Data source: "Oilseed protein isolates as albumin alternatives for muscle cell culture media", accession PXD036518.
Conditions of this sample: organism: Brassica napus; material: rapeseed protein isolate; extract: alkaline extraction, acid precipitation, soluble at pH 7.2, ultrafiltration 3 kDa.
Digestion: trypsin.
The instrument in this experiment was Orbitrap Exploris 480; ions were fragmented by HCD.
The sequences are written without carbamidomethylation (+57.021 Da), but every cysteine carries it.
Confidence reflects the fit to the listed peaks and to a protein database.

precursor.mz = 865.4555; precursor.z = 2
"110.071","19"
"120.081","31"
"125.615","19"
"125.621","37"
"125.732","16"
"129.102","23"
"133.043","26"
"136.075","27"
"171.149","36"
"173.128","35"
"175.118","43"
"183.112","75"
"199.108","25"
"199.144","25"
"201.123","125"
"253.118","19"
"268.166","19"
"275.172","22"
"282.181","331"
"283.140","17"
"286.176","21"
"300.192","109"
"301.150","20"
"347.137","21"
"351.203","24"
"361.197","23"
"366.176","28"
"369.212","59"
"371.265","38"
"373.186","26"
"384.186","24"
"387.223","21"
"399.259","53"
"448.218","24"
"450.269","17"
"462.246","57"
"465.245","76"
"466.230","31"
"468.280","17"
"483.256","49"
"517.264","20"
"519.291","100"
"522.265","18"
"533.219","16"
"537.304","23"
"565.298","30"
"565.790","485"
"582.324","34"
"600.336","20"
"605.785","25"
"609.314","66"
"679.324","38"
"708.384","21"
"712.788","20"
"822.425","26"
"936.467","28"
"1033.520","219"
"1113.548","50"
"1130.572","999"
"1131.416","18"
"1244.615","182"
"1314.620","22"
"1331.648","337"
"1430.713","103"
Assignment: VTVVSNPPNNVFTWR, firm, 99%
PTMs: none; Theoretical neutral mass: 1728.8948 Da; Taxon: Brassica napus; Neutral mass: 1728.896 Da
Assigned peaks: 175.118 y1; 361.197 y2; 462.246 y3; 609.314 y4; 708.384 y5; 822.425 y6; 936.467 y7; 1033.520 y8; 517.264 y8²⁺; 1130.572 y9; 565.790 y9²⁺; 1244.615 y10; 1331.648 y11; 1430.713 y12; 201.123 b2; 300.192 b3; 399.259 b4; 600.336 b6; 1113.548 y9-NH3; 1314.620 y11-NH3; 183.112 b2-H2O; 282.181 b3-H2O; 468.280 b5-H2O; 582.324 b6-H2O; 173.128 a2; 371.265 a4; 171.149 internal VV-CO; 199.144 internal VV; 268.166 internal VVS-H2O; 283.140 internal VSN-H2O; 286.176 internal VVS; 301.150 internal VSN; 387.223 internal TVVS; 522.265 internal PPNNV; 120.081 immonium F